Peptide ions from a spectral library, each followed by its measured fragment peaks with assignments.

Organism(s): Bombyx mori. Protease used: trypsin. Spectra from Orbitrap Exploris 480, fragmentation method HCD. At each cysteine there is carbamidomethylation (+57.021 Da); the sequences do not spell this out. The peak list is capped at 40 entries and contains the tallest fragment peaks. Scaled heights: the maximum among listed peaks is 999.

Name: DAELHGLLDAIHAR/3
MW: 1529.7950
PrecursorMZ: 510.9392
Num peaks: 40
157.134 112
159.077 514 a2
159.093 143
175.119 333 y1
183.150 197
187.072 450 b2
192.111 487 y3^2+
195.088 157 int(HG)
199.181 838 int(LL-28)
211.181 133
227.176 211 int(LL)
244.094 127
244.166 480
246.156 242 y2
248.654 116 y4^2+
249.160 487
250.164 558
251.152 121 int(LH)
284.172 161 y5^2+
308.174 114 int(LHG)
316.113 220 b3
337.155 329
383.216 999 y3
459.256 132
496.305 253 y4
536.281 143
551.811 380 y10^2+
567.341 348 y5
623.280 161 b6
646.355 180
682.364 422 y6
700.399 127
736.371 206 b7
777.433 144 y7-18
792.427 175
793.425 621
795.445 253 y7
849.451 122 b8
964.479 197 b9
965.552 357 y9
Estimated confidence: secure